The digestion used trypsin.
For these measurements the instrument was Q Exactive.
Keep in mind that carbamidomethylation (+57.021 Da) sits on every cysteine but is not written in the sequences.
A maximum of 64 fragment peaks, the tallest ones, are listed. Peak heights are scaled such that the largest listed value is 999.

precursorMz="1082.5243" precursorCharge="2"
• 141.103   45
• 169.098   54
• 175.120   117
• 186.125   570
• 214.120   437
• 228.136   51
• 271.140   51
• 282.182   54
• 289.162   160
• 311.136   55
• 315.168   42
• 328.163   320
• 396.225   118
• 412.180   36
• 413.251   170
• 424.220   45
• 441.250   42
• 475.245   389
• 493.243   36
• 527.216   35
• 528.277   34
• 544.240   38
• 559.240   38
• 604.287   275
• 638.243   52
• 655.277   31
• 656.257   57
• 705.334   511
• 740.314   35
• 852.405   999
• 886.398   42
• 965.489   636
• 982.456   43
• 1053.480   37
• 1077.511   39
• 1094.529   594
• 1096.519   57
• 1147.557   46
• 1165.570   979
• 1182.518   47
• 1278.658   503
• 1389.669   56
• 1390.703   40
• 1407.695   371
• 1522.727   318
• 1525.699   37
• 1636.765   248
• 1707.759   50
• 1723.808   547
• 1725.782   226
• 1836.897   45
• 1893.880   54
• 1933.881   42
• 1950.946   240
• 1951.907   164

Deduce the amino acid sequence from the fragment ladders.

With m/z 1082.5243 and charge 2+, the precursor has a neutral mass of 2163.034 Da.

y series from the C-terminal end, starting value H2O + H+ (19.018):
y1 175.120: +156.102 = R
y2 289.162: +114.042 = N
y3 475.245: +186.083 = W
y4 604.287: +129.042 = E
y5 705.334: +101.047 = T
y6 852.405: +147.071 = F
y7 965.489: +113.084 = L/I
y8 1094.529: +129.040 = E
y9 1165.570: +71.041 = A
y10 1278.658: +113.088 = L/I
y11 1407.695: +129.037 = E
y12 1522.727: +115.032 = D
y13 1636.765: +114.038 = N
y14 1723.808: +87.043 = S
y15 1836.897: +113.089 = L/I
y(n) 1950.946: +114.049 = tentatively N, or G + G
From the last y ion up to MH+: 213.10 = possibly N + V

Beginning at a proton (1.007), read the b ions from the N-terminus:
b2 214.120: +213.113 = possibly G + R, or N + V
b3 271.140: +57.020 = G
b4 328.163: +57.023 = G
b5 441.250: +113.087 = L/I
b6 528.277: +87.027 = S
b(n) 886.398: +358.121 = an unresolved gap

Result: [gap 213.113]GGLSNDELAELFTEWNR, incomplete where a mass is shown. Any L could be I.

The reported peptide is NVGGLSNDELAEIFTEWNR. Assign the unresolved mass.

NV weighs 213.111, for the gap of 213.113.
The peptide's calculated mass is 2163.023 Da.

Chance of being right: 99%
Interpreted peaks: [(175.120, "y1"), (289.162, "y2"), (475.245, "y3"), (604.287, "y4"), (705.334, "y5"), (852.405, "y6"), (965.489, "y7"), (1094.529, "y8"), (1165.570, "y9"), (1278.658, "y10"), (1407.695, "y11"), (1522.727, "y12"), (1636.765, "y13"), (1723.808, "y14"), (1836.897, "y15"), (1893.880, "y16"), (1950.946, "y17"), (214.120, "b2"), (271.140, "b3"), (328.163, "b4"), (441.250, "b5"), (528.277, "b6"), (886.398, "b9"), (1077.511, "y8-NH3"), (1147.557, "y9-H2O"), (1389.669, "y11-H2O"), (1933.881, "y17-NH3"), (311.136, "b4-NH3"), (424.220, "b5-NH3"), (740.314, "b8-NH3"), (982.456, "b10-NH3"), (1053.480, "b11-NH3"), (1182.518, "b12-NH3"), (186.125, "a2"), (413.251, "a5"), (228.136, "int GGL"), (315.168, "int LSN")]